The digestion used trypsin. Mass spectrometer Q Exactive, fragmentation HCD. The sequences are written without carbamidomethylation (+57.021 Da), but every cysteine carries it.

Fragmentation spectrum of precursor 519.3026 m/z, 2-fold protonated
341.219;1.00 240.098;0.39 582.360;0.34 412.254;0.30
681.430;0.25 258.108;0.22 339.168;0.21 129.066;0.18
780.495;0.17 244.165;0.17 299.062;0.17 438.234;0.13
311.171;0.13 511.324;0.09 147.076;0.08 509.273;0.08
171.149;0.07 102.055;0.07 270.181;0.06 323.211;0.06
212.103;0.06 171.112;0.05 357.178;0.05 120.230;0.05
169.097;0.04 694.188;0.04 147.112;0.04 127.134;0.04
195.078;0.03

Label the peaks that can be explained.
341.219 [y3], 240.098 [b2-H2O], 582.360 [y6], 412.254 [y4], 681.430 [y7], 258.108 [b2], 339.168 [b3-H2O], 780.495 [y8], 244.165 [y2], 438.234 [b4-H2O], 511.324 [y5], 509.273 [b5-H2O], 102.055 [a1], 270.181 [int. VVA], 171.112 [int. VA], 357.178 [b3], 169.097 [int. AP], 147.112 [y1]

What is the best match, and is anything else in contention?
EQVVAVAPPK
Confidence: 99%